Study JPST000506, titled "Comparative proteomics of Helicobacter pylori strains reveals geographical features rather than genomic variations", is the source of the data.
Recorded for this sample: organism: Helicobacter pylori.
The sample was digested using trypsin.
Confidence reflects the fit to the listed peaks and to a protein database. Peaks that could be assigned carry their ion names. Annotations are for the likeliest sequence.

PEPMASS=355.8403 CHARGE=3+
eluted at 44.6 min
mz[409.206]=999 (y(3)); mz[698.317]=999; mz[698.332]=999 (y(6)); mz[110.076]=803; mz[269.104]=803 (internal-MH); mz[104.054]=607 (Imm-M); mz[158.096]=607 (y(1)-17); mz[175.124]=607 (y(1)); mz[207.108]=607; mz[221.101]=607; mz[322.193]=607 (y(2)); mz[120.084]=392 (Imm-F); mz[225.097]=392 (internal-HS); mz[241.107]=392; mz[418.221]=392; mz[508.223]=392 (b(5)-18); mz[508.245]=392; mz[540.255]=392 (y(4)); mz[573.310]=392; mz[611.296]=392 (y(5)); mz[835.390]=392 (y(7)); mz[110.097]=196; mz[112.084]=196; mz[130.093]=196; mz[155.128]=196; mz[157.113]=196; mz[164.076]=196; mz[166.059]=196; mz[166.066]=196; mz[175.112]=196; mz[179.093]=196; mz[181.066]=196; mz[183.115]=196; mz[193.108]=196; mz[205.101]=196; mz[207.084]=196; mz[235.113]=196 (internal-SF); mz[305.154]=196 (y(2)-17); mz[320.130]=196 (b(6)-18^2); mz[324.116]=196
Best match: VMHSAMSFR
Conf.: firm, 99%
Mods: none | Formula: C45H72N14O12S2 | Explained intensity: 51% | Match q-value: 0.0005 | Neutral mass: 1064.499 Da | Order not fixed by the main ion series: V1-M2